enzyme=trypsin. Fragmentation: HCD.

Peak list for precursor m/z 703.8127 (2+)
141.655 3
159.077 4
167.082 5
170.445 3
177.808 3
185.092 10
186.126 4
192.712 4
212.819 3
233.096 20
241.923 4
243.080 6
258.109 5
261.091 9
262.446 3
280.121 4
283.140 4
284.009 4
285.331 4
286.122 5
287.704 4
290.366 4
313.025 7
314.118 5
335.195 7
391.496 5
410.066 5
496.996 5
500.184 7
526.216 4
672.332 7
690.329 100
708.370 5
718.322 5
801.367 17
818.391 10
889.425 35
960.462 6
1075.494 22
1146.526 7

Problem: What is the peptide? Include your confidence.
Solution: EMAN[+0.9840]AAQPEESTK - 99%

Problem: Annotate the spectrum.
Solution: 335.195 (y3), 690.329 (y6), 818.391 (y7), 889.425 (y8), 960.462 (y9), 1075.494 (y10), 1146.526 (y11), 261.091 (b2), 801.367 (y7-NH3), 243.080 (b2-H2O), 314.118 (b3-H2O), 500.184 (b5-H2O), 233.096 (a2), 258.109 (internal AN[+0.9840]A)

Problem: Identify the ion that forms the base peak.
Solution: The ion observed at m/z 690.329 is y6. It represents the last 6 residues (PEESTK), charge 1+.

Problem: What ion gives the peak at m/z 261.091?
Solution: Ion b2 is the peak at m/z 261.091: the first 2 residues (EM), charge 1+.